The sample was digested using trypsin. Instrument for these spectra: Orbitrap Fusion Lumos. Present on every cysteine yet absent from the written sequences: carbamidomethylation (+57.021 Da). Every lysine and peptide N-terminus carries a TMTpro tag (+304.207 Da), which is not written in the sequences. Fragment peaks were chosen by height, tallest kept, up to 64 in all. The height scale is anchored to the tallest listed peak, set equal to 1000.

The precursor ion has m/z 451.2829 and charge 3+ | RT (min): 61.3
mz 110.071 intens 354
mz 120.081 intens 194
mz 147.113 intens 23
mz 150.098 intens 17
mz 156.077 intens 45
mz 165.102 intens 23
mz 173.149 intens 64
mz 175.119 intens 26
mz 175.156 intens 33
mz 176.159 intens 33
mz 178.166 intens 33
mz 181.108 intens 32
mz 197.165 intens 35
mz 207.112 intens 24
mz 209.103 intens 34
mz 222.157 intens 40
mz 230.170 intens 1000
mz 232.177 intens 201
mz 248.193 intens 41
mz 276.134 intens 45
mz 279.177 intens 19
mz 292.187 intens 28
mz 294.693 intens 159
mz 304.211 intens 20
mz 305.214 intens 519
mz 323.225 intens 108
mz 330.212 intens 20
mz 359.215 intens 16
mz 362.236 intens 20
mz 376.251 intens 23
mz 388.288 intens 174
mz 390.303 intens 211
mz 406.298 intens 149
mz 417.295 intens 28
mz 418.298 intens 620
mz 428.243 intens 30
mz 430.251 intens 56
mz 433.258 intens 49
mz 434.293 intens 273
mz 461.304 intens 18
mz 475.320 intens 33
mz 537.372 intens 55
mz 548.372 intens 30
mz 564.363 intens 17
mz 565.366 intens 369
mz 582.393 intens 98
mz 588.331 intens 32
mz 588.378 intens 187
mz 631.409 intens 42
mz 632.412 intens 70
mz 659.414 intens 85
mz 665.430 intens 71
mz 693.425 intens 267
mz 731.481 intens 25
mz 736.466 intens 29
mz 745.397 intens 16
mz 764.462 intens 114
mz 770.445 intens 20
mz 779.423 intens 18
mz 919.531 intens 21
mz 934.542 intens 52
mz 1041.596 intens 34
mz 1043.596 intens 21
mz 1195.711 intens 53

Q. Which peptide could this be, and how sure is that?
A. LFGAAHK (0.90)

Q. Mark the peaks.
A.
mz,ion
110.071,imm H
120.081,imm F
181.108,internal AH-CO
209.103,internal AH
276.134,internal FGA
294.693,y2++
305.214,intact tag
330.212,y3++
390.303,a1
418.298,b1
434.293,y1-NH3
537.372,a2
565.366,b2
588.378,y2
659.414,y3
665.430,a4
693.425,b4
736.466,a5
764.462,b5
770.445,y5-NH3
934.542,y6

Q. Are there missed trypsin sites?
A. Zero missed sites.

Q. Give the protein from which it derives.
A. Large ribosomal subunit protein uL23m (Mrpl23, A0A1B0GSZ9), residues 2 to 8.

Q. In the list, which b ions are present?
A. b1, b2, b4 and b5.

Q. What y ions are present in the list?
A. y2, y3 and y6.